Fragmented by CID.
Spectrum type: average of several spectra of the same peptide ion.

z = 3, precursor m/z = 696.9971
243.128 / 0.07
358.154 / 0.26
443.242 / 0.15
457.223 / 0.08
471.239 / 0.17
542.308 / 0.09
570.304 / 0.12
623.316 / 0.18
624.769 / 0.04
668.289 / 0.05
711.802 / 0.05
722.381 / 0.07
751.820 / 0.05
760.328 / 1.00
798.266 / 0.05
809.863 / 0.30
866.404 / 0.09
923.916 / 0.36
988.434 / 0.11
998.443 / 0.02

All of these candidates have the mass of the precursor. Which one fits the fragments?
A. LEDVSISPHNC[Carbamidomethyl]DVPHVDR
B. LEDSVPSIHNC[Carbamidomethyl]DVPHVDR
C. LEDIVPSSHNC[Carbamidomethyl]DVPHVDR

Final answer: C, LEDIVPSSHNC[Carbamidomethyl]DVPHVDR. Matched b and y ions per candidate: 9 for A, 8 for B and 14 for C.

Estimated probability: 99%
Identified fragments: 243.128 b2, 358.154 b3, 443.242 a4, 457.223 int EDIV, 471.239 b4, 542.308 a5, 570.304 b5, 623.316 y5, 624.769 y10^2, 668.289 y11^2, 711.802 y12^2, 722.381 y6, 751.820 y13-NH3^2, 760.328 y13^2, 809.863 y14^2, 866.404 y15^2, 923.916 y16^2, 988.434 y17^2